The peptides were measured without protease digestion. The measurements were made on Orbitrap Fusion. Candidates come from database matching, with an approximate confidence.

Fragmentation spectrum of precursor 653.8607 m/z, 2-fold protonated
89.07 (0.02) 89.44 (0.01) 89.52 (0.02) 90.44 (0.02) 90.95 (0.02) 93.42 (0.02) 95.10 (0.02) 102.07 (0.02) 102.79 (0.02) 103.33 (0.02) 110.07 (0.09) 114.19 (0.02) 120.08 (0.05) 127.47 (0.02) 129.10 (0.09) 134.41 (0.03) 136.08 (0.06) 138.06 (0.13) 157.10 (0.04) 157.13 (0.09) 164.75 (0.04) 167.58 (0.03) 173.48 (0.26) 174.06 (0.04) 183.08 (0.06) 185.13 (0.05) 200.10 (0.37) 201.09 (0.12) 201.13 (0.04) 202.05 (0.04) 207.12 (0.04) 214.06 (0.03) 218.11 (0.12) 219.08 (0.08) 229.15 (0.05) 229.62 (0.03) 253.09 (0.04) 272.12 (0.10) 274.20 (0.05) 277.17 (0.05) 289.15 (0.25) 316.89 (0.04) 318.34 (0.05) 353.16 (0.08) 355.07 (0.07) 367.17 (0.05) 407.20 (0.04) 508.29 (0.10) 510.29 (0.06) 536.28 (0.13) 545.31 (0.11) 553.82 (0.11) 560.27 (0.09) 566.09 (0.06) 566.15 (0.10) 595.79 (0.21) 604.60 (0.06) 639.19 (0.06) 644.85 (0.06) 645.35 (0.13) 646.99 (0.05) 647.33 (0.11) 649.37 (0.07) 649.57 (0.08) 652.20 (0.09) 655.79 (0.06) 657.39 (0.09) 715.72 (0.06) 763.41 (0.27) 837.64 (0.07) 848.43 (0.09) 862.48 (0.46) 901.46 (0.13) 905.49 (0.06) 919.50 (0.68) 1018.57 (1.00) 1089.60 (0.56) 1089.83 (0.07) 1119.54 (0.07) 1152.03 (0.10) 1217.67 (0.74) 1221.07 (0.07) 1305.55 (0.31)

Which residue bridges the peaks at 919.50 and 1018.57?
The spacing of 99.07 matches valine (V), whose residue mass is 99.07.

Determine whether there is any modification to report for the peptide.
The answer is no.

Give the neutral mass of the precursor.
(m/z − 1.00728) × 2 = 1305.707 Da.

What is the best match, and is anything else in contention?
ALVDHLNVGVAQA
Conf.: 0.99
Alternative assignments: none in contention

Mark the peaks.
y2 218.11
y3 289.15
b2 185.13
b5 536.28
b6 649.37
b7 763.41
b8 862.48
b9 919.50
b10 1018.57
b11++ 545.31
b12 1217.67
y2-H2O 200.10
y2-NH3 201.09
y3-NH3 272.12
a2 157.13
a5 508.29
parent-H2O++ 644.85
parent-NH3++ 645.35
int. VG-CO 129.10
int. VG 157.10
int. DH 253.09
imm H 110.07

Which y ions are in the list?
y2 and y3.

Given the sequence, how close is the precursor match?
A theoretical m/z of 653.8593 puts the error at +2.1 ppm.

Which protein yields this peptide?
Biogenesis of lysosome-related organelles complex 1 subunit 1 (BLOC1S1, P78537), residues 65 to 77.

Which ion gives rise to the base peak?
That peak, m/z 1018.57, is b10: the first 10 residues (ALVDHLNVGV), charge 1+.